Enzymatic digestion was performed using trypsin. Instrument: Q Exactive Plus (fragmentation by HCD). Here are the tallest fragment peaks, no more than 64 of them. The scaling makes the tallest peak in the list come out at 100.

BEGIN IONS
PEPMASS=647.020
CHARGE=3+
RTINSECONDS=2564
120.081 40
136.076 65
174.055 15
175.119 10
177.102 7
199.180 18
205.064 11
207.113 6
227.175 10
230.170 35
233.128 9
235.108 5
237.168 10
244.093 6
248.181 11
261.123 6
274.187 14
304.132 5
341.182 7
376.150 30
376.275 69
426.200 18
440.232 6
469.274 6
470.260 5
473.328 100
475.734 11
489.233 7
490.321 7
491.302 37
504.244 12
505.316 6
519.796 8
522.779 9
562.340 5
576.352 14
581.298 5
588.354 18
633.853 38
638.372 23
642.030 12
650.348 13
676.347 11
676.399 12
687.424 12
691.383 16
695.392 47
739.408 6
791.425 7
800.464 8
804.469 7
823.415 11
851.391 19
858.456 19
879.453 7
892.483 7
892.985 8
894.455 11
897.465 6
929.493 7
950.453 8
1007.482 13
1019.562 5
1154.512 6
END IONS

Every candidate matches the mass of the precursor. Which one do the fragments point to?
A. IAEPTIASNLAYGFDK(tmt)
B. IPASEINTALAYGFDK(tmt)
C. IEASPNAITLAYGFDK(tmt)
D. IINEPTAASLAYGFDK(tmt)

IINEPTAASLAYGFDK(tmt), option D. Matched fragment ions of the b and y series: 7 for A, 7 for B, 7 for C and 9 for D.

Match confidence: very high
Identified fragments: y1 = 376.275, y2 = 491.302, y3 = 638.372, y4 = 695.392, y5 = 858.456, y6 = 929.493, b2 = 227.175, b4 = 470.260, b9 = 897.465, b6-H2O = 650.348, b9-H2O = 879.453, a2 = 199.180, internal PTAA = 341.182, immonium F = 120.081, immonium Y = 136.076, cleaved tag = 230.170